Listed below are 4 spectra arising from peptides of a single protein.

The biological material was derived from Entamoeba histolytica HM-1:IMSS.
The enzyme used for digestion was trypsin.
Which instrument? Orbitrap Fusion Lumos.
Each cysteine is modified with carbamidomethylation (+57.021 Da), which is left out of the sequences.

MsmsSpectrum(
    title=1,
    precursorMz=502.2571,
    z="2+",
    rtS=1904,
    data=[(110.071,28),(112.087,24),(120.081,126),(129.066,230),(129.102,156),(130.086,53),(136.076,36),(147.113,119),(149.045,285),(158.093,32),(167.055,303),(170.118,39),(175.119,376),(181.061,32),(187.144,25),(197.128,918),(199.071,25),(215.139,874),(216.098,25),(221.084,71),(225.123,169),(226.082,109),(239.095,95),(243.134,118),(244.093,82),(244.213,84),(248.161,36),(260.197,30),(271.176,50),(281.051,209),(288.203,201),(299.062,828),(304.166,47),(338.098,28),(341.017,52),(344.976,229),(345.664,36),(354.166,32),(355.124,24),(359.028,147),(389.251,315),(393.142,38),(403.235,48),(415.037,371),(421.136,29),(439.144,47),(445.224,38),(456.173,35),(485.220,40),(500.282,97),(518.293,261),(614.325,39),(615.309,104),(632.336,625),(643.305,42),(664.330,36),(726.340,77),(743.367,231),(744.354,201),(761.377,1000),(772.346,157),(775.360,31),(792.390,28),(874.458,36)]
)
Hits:
  EIENETIR: confident
Ion assignments:
y6	761.38
a2	215.14
y5	632.34
y1	175.12
y3	389.25
y4	518.29
y6-H2O	743.37
y2	288.20
y6-NH3	744.35
b2-H2O	225.12
b2	243.13
internal EN-H2O	226.08
y5-NH3	615.31
y4-H2O	500.28
internal EN	244.09
y2-NH3	271.18
y5-H2O	614.33
y7	874.46
y1-NH3	158.09
b3-H2O	354.17
internal EN-CO	216.10
immonium R-NH3	112.09

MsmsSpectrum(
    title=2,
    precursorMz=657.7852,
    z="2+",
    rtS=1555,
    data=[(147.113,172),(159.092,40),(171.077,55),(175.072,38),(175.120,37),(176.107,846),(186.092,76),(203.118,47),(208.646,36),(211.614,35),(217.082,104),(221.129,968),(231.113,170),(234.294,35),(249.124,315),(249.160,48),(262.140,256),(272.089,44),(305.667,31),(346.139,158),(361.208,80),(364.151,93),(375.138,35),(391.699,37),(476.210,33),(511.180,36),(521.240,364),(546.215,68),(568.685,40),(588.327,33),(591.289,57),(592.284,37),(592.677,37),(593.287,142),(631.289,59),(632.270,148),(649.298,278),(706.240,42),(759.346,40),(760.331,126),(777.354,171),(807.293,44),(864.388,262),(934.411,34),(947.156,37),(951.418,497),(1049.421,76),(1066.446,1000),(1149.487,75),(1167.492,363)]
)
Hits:
  FTDSSQQCVDK: confident
Ion assignments:
y9	1066.45
a2	221.13
y8	951.42
y4	521.24
y10	1167.49
b2	249.12
y5	649.30
y7	864.39
y2	262.14
y1	147.11
y6	777.35
b2-H2O	231.11
b3-H2O	346.14
y5-NH3	632.27
y6-NH3	760.33
internal TD	217.08
b3	364.15
y3	361.21
y9-NH3	1049.42
y10-H2O	1149.49
y5-H2O	631.29
y6-H2O	759.35
internal SS	175.07
y8(2+)	476.21

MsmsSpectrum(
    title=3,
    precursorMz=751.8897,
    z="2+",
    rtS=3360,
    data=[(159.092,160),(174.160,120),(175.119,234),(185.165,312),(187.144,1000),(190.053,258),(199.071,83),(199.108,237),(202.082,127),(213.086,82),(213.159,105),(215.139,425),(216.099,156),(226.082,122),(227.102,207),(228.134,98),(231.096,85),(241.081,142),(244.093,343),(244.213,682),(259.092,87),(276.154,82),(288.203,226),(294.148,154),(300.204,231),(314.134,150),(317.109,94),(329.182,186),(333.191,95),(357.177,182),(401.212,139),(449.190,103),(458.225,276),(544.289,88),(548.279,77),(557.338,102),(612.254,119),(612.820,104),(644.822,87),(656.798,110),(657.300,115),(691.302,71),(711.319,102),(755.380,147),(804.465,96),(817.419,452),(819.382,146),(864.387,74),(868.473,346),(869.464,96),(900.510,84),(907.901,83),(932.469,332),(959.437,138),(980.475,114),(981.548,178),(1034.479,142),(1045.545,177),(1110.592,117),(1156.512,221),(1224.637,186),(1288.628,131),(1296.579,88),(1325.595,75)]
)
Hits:
  TLNEILM[+15.9949]QHIM[+15.9949]K: confident
Ion assignments:
a2	187.14
b2	215.14
y7-CH4SO	868.47
y7	932.47
b4	458.23
y10-CH4SO	1224.64
b3	329.18
internal LNE	357.18
y8-CH4SO	981.55
y8	1045.55
y2	294.15
y6	819.38
y10	1288.63
y9-CH4SO	1110.59
y10-CH4SO(2+)	612.82
y4	544.29
y10(2+)	644.82

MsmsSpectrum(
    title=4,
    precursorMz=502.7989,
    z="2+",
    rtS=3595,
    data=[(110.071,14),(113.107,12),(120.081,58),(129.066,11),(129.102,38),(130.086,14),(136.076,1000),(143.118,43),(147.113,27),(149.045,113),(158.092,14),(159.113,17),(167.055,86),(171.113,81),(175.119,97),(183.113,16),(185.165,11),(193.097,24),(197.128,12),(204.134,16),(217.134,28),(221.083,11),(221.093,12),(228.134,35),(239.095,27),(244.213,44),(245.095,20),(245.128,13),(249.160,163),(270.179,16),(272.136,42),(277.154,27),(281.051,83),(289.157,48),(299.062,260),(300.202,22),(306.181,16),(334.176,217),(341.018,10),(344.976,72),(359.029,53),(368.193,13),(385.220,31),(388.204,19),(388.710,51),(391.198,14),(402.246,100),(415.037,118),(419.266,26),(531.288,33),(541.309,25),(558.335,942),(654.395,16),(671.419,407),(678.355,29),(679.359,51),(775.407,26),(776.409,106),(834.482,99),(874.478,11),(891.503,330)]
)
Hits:
  LGYIGVLNR: confident
Ion assignments:
immonium Y	136.08
y5	558.34
y6	671.42
y8	891.50
b3	334.18
internal YI-CO	249.16
y3	402.25
y7	834.48
y1	175.12
b2	171.11
a2	143.12
y2-NH3	272.14
y3-NH3	385.22
internal YI	277.15
y5-NH3	541.31
internal GY-CO	193.10
internal IGV	270.18
y6-NH3	654.40
a3	306.18
internal GYIG	391.20
y1-NH3	158.09
internal GY	221.09
y8-NH3	874.48
Likely co-fragmented peptide: AGVPFLNER, charge 2, m/z 501.77; its peaks: b2 129.07, b3 228.13, y4 531.29, y5 678.36, y6 775.41

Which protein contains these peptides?
Dynamin-1-like protein, putative (EHI_013180, C4LX84).

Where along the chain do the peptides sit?
EIENETIR (98-105), LGYIGVLNR (227-235), TLNEILMQHIMK (278-289), FTDSSQQCVDK (414-424).

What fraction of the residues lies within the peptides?
6% of the sequence (40 out of 682 residues).